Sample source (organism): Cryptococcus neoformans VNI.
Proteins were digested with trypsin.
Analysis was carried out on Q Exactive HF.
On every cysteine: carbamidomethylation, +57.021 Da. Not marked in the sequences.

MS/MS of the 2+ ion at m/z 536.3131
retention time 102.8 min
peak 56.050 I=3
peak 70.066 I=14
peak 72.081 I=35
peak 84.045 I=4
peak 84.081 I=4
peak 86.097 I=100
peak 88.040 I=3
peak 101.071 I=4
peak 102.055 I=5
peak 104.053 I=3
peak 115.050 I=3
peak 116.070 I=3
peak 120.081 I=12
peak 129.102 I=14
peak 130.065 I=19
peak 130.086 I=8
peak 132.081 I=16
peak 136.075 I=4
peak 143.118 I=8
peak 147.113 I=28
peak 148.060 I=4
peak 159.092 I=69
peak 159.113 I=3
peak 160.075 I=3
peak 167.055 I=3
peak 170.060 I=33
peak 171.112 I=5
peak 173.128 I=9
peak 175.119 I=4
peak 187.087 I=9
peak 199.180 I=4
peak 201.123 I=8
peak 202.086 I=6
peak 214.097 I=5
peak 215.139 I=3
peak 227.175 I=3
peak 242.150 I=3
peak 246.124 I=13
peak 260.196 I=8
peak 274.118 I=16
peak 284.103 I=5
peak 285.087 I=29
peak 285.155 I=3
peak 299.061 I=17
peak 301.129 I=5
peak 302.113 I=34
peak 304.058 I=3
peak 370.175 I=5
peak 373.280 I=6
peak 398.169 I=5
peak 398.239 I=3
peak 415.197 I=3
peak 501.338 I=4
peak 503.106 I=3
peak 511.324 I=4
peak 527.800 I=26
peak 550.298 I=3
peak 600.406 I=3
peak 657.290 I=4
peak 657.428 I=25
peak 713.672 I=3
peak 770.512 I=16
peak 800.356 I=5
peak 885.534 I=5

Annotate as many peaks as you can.
147.113 (y1), 260.196 (y2), 373.280 (y3), 501.338 (y4), 600.406 (y5), 657.428 (y6), 770.512 (y7), 885.534 (y8), 302.113 (b2), 415.197 (b3), 129.102 (y1-H2O), 130.086 (y1-NH3), 284.103 (b2-H2O), 274.118 (a2), 527.800 (p-NH3++), 143.118 (LG-CO internal), 171.112 (LG internal), 199.180 (LI-CO internal), 227.175 (LI internal), 242.150 (QL internal), 285.155 (GVQ internal), 398.239 (LGVQ internal), 72.081 (imm V), 84.045 (imm Q-NH3), 84.081 (imm K-NH3), 86.097 (imm L/I), 88.040 (imm D), 101.071 (imm Q), 159.092 (imm W)

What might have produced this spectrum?
WDLGVQLIK (confidence 99%)